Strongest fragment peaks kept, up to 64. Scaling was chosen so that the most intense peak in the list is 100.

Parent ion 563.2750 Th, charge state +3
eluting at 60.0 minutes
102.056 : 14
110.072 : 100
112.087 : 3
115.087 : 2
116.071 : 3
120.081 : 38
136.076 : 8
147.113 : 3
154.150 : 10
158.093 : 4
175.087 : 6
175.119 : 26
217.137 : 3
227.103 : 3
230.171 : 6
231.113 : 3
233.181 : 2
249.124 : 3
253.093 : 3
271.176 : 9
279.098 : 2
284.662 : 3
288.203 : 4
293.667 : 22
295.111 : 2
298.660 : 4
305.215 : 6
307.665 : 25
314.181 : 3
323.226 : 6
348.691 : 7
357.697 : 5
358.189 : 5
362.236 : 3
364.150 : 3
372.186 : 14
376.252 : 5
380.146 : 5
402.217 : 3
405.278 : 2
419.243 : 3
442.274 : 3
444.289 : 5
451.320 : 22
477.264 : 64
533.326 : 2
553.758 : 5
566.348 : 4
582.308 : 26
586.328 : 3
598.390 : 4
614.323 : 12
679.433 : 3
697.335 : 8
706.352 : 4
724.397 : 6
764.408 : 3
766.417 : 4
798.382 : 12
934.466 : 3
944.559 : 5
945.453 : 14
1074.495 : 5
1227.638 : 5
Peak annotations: 102.06 is immonium E, 110.07 is immonium H, 112.09 is immonium R-NH3, 120.08 is immonium F, 136.08 is immonium Y, 158.09 is y1-NH3, 175.12 is y1, 231.11 is internal FT-H2O, 249.12 is internal FT, 253.09 is internal DH, 271.18 is y2-NH3, 279.10 is internal DY, 288.20 is y2, 295.11 is internal YM, 298.66 is b3-H2O(2+), 305.22 is cleaved tag, 307.67 is b3(2+), 362.24 is b1, 364.15 is internal FTD, 372.19 is b4(2+), 380.15 is internal TDY, 402.22 is y3-NH3, 419.24 is y3, 477.26 is b2, 553.76 is b7(2+), 582.31 is y4, 586.33 is a3, 614.32 is b3, 697.34 is y5, 798.38 is y6, 945.45 is y7, 1074.50 is y8
Likeliest peptide: (+304.21)-GDHEFTDYMIR (0.99)
Modifications: a TMTpro tag on the N-terminus
Molecular formula: C68[13C]7H111N17[15N]2O23S
Theoretical neutral mass: 1686.7996 Da
Error: +2.1 ppm
Explained intensity: 72%
Bond coverage: 10 of 10
Organism: Homo sapiens

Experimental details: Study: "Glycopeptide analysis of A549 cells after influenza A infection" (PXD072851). Recorded for this sample: organism: Homo sapiens; influenza A virus; strain: A549; material: cells; fraction: F13. Enzyme: trypsin. Fragmentation | HCD.